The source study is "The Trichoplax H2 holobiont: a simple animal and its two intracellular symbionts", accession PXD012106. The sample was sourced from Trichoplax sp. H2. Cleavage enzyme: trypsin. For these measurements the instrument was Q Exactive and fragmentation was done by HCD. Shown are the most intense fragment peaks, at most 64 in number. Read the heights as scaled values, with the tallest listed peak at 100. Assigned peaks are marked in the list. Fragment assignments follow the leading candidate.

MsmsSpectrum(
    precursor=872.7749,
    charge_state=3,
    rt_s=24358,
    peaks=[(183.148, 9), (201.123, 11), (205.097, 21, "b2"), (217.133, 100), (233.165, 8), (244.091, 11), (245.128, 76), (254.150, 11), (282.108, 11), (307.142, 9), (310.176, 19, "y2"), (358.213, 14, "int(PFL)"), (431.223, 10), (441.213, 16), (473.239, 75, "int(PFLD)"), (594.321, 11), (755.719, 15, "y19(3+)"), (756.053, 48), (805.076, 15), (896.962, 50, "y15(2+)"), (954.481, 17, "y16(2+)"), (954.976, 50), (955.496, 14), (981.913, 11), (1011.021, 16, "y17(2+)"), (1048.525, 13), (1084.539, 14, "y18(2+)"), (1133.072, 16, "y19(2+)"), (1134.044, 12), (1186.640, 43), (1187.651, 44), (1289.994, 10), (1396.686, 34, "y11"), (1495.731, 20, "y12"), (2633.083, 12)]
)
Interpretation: FGFPFLDPSIVEVVENKC[Carbamidomethyl]DLYK [fairly high, 90%]
PTMs: carbamidomethylation on C18
Chemical formula: C123H182N26O35S
Theoretical neutral mass: 2615.2982 Da
Precursor error: +1.8 ppm
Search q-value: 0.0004